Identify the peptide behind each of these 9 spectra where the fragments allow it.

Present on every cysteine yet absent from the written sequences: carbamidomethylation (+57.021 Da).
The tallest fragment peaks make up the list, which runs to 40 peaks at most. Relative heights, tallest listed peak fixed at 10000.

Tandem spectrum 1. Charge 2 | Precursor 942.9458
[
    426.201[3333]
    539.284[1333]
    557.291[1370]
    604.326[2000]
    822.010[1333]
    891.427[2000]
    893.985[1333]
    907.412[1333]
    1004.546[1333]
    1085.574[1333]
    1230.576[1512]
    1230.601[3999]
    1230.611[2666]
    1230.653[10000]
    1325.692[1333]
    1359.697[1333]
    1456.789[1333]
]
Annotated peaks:
  1230.611 y11
  604.326 y5
  891.427 y8
  557.291 b6-H3PO4
  1325.692 y12-H2O
  1456.789 y13
Possible sequences:
1) S[Phospho]SSSLLPELSAEANPFR (35%)
2) SSSS[Phospho]LLPELSAEANPFR (20%)
3) SS[Phospho]SSLLPELSAEANPFR (15%)
4) SSS[Phospho]SLLPELSAEANPFR (10%)
The fragments leave the site open.
Organism: Escherichia coli

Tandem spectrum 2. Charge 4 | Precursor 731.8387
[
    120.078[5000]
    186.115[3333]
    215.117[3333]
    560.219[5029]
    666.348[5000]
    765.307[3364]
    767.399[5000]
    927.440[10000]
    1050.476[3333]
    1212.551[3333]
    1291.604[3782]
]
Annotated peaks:
  927.440 y8
  120.078 imm F
  666.348 y6
  767.399 y7
  1212.551 y11
Possible sequences:
1) GVLGYTEDDVVSTDFNGEVCTSVFDAK (60%)

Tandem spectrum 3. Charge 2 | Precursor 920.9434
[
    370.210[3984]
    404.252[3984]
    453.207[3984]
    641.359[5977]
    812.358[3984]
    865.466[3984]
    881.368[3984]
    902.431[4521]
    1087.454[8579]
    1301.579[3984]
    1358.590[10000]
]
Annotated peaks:
  1358.590 y13
  641.359 b7
  902.431 y9-H2O
  404.252 y4
  1301.579 y12
Possible sequences:
1) AIAQVGTIS[Phospho]ANSDETVGK (35%)
2) AIAQVGTISANS[Phospho]DETVGK (20%)
The fragments leave the site open.

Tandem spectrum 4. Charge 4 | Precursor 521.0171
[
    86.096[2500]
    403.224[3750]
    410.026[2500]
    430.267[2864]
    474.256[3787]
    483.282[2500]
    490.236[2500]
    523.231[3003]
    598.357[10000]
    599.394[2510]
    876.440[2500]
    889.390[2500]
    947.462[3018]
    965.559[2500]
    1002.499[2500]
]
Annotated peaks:
  598.357 y6
  474.256 b11-H3PO4²⁺
  523.231 b11²⁺
  86.096 imm L/I
  483.282 y10²⁺
  876.440 b10-H3PO4
  965.559 y10
Possible sequences:
1) APAKES[Phospho]APAAAAPAAQPALAAR (60%)

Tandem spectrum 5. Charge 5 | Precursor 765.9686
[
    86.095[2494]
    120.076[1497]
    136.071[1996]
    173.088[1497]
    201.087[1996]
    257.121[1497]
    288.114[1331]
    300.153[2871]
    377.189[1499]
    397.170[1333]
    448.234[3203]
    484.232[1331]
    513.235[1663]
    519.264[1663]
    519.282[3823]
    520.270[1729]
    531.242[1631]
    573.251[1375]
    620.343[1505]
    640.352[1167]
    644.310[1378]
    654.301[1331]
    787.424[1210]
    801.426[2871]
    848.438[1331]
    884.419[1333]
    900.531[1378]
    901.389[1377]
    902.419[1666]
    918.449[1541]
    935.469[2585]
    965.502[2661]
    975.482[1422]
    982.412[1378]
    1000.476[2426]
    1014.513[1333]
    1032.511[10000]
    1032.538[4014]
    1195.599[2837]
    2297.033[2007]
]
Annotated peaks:
  1032.511 y10
  448.234 y4
  300.153 b3
  1195.599 y11
  935.469 y9
  86.095 imm L/I
  1000.476 b10
  201.087 b2
  519.264 y5
  918.449 y9-NH3
  377.189 y3
  1014.513 y10-H2O
  848.438 y8
Possible sequences:
1) AEVMDVANAVLDGTDAVMLSAETAAGQYPSETVAAMAR (90%)
Calculated monoisotopic mass: 3824.7907 Da | Precursor error: +4.2 ppm | Intensity explained: 43% | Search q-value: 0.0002 | Organism: Escherichia coli

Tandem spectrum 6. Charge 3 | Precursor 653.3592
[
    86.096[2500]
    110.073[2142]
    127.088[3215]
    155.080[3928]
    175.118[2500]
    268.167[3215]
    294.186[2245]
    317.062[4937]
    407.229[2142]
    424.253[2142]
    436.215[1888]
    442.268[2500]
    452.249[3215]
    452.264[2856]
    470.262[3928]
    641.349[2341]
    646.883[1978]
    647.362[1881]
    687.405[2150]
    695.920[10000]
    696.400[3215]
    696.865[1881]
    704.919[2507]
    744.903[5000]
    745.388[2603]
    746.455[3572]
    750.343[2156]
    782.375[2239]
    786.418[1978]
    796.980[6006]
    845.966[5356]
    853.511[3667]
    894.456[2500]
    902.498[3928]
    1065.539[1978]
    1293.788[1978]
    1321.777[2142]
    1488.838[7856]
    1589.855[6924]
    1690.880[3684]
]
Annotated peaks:
  695.920 y14-H3PO4²⁺
  1589.855 y15
  796.980 y16-H3PO4²⁺
  845.966 y16²⁺
  744.903 y14²⁺
  155.080 b2
  470.262 b5
  902.498 y17²⁺
  1690.880 y16
  853.511 y17-H3PO4²⁺
  746.455 y15-H3PO4²⁺
  127.088 a2
  268.167 b3
  452.249 b5-H2O
  86.096 imm L/I
  175.118 y1
  442.268 a5
  786.418 y15-H2O²⁺
  1293.788 y13-H3PO4
  647.362 p-H2O³⁺
Possible sequences:
1) GPLTTPVGGGIRS[Phospho]LNVALR (90%)
Calculated monoisotopic mass: 1957.0510 Da | Precursor error: +2.4 ppm | Intensity explained: 59% | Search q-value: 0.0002 | Organism: Escherichia coli

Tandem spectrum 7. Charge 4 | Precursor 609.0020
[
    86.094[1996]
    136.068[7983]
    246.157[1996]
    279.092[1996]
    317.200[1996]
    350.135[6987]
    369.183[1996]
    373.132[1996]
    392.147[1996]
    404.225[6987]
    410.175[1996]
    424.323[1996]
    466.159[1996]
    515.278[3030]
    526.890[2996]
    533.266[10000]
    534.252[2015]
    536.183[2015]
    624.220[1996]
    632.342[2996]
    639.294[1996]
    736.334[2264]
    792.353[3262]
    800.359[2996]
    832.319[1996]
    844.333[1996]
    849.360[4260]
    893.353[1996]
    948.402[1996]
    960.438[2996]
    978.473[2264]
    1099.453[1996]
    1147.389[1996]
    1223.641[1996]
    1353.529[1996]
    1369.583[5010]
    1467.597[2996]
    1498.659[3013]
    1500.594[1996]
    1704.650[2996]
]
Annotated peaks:
  533.266 y5
  350.135 b3
  404.225 y4
  1369.583 y14-H3PO4
  1498.659 y15-H3PO4
  632.342 y6
  800.359 y16-H3PO4²⁺
  960.438 y10-H3PO4
  1467.597 y14
  86.094 imm L/I
  246.157 y2
  948.402 b9-H2O
  1353.529 y13
Possible sequences:
1) ADYADSLTENGTHGS[Phospho]DSVESAAR (40%)
2) ADYADSLTENGTHGSDS[Phospho]VESAAR (40%)
The fragments leave the site open.
Organism: Escherichia coli

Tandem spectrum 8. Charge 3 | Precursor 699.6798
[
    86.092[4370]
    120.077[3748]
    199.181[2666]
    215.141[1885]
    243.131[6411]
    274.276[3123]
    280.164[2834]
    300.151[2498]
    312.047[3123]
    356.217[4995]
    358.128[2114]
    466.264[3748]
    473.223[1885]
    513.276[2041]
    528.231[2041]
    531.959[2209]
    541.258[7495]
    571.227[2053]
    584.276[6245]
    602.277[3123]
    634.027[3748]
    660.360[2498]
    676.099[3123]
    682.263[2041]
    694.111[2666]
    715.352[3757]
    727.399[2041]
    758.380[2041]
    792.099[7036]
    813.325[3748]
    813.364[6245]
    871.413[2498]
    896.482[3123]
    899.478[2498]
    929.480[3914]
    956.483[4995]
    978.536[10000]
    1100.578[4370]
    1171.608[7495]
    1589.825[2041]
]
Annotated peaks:
  1171.608 b11
  243.131 b2
  356.217 b3
  1100.578 b10
  715.352 y6-H3PO4
  813.325 y6
  602.277 y5-H3PO4
  896.482 b8
  871.413 y15²⁺
  899.478 y8-H3PO4
  571.227 y4
  682.263 y5-H2O
  215.141 a2
Possible sequences:
1) LELPSLQDFGALLEEQS[Phospho]K (90%)
Calculated monoisotopic mass: 2096.0079 Da | Precursor error: +4.6 ppm | Intensity explained: 32% | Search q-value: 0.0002 | Organism: Escherichia coli

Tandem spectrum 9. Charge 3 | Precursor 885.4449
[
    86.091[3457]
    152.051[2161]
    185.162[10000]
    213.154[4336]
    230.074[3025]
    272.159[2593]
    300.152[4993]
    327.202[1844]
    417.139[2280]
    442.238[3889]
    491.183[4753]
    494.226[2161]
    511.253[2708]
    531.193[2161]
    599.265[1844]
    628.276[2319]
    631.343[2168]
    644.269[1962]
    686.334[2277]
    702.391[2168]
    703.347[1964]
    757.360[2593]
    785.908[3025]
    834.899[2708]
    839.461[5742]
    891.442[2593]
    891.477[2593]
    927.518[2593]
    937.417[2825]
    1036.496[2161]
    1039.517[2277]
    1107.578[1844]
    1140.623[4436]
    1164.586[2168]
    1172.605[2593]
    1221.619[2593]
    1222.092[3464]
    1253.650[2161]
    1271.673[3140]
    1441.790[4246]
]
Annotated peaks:
  185.162 a2
  839.461 y8-H3PO4
  1140.623 y11-H3PO4
  442.238 b4
  1271.673 y12-H3PO4
  785.908 y15-H3PO4²⁺
  937.417 y8
  834.899 y15²⁺
  891.442 y16²⁺
  927.518 y18-H3PO4²⁺
  1172.605 b11
  628.276 y5
  686.334 b6-NH3
  631.343 y6-H3PO4
  702.391 y7-H3PO4
  1036.496 y9
  703.347 b6
  327.202 b3
Possible sequences:
1) VINDNFGIIEGLMTTVHATTAT[Phospho]QK (60%)
2) VINDNFGIIEGLMTTVHATT[Phospho]ATQK (35%)
The fragments leave the site open.
Organism: Escherichia coli

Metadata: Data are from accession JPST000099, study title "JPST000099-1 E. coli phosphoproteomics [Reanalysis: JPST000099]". The sample material stems from Escherichia coli. Proteolysis was carried out with trypsin. Source instrument: TripleTOF 5600.